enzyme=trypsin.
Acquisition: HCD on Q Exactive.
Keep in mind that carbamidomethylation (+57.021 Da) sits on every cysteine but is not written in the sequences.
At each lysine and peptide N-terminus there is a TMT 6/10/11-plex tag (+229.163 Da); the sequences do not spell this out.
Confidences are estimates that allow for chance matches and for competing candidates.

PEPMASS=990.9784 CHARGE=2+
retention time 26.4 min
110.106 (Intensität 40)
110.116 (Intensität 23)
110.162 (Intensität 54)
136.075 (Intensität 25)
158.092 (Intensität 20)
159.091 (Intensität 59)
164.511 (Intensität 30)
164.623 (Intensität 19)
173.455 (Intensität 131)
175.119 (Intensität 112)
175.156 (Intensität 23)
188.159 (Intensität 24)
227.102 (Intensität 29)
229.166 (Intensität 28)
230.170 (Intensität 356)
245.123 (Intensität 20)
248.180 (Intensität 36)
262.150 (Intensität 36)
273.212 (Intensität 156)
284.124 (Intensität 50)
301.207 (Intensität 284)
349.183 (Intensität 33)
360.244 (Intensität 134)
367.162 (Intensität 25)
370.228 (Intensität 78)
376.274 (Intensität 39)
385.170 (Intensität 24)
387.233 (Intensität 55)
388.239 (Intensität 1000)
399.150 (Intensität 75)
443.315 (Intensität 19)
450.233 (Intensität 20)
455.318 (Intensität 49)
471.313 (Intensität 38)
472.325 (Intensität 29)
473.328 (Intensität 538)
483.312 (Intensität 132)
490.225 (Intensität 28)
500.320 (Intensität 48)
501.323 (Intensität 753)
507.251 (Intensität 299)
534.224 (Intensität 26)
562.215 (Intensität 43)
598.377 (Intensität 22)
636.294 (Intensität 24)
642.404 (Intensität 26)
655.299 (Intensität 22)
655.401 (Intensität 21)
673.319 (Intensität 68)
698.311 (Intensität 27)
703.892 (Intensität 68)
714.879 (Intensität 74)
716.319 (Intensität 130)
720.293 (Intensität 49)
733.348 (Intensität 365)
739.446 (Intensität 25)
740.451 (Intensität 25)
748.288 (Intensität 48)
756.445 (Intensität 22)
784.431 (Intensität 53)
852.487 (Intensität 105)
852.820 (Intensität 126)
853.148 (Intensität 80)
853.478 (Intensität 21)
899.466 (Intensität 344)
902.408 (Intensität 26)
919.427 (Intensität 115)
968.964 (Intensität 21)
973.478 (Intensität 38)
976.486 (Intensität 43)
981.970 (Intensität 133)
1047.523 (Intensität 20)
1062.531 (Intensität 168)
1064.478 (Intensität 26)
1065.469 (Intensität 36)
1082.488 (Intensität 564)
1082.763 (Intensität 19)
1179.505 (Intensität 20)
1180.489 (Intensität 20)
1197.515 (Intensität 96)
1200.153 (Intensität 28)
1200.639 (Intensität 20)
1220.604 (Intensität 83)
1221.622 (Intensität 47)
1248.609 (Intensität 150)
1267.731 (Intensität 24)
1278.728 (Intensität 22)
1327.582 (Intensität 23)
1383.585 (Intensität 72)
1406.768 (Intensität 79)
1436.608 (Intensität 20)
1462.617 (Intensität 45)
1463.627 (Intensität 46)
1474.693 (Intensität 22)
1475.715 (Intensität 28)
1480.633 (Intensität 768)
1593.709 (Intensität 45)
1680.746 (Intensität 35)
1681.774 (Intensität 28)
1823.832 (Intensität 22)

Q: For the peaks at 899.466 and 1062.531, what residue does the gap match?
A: The separation is 163.065, consistent with tyrosine (Y) at residue mass 163.063.

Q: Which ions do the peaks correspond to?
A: b2 = 388.239, y13 = 1480.633, b3 = 501.323, y9 = 1082.488, a3 = 473.328, y7 = 733.348, cleaved tag = 230.170, b7 = 899.466, y5 = 507.251, b1 = 301.207, b8 = 1062.531, a1 = 273.212, b9 = 1248.609, a2 = 360.244, parent-18(2+) = 981.970, b3-18 = 483.312, y7-17 = 716.319, y8 = 919.427, y1 = 175.119, y10 = 1197.515, b2-18 = 370.228, PGED internal = 399.150, y12 = 1383.585, Imm-W = 159.091, PGE internal = 284.124, PGEDYW internal = 748.288, y13-18 iso1 = 1463.627, y13-18 = 1462.617, y14 = 1593.709, PGEDY internal = 562.215, y9-17 = 1065.469, y2 = 262.150, y15 = 1680.746, y3 = 349.183, PE internal = 227.102, y5-17 = 490.225, y9-18 = 1064.478, y8-17 = 902.408, Imm-Y = 136.075, y6 = 636.294, PEGT internal = 385.170, b11 = 1474.693, b4 = 598.377, b5 = 655.401, y1-17 = 158.092, y4 = 450.233, y10-17 = 1180.489, y2-17 = 245.123, y10-18 = 1179.505

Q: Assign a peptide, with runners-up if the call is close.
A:
#1 ASIPGEDYWPEGTSSR | near certain

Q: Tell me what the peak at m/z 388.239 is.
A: The ion observed at m/z 388.239 is b2. It represents the first 2 residues (AS), charge 1+.

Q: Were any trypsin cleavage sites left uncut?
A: Zero.